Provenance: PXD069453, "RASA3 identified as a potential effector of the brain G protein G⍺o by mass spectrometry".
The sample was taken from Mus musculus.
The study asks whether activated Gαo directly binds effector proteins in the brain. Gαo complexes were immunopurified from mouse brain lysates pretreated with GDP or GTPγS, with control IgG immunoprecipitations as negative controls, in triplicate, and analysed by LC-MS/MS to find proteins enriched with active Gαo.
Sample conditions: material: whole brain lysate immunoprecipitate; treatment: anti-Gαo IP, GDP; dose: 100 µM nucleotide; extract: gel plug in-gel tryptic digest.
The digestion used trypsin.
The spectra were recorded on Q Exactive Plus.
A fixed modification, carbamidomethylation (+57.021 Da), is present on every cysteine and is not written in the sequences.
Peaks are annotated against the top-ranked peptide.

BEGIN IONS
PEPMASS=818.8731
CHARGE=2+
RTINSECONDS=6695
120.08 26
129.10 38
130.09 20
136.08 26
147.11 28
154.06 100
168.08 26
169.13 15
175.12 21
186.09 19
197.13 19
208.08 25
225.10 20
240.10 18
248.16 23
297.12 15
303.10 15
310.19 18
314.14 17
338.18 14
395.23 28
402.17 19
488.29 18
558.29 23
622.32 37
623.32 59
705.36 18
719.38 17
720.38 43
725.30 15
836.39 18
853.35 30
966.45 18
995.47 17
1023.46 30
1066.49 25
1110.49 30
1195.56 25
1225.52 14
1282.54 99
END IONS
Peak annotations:
147.11: y1
248.16: y2
395.23: y3
558.29: y4
705.36: y5
836.39: y6
1066.49: y8
186.09: b2
314.14: b3
129.10: y1-H2O
130.09: y1-NH3
168.08: b2-H2O
297.12: b3-NH3
120.08: imm F
136.08: imm Y
Likeliest peptide: ANQQETEMFYFTK, confident
Molecular formula: C73H105N17O24S; Intensity explained: 32%; Backbone bonds with an ion: 9 of 12; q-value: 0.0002; Species: Mus musculus; Order not shown by the fragments: A1-N2, Q4-E5, T6-E7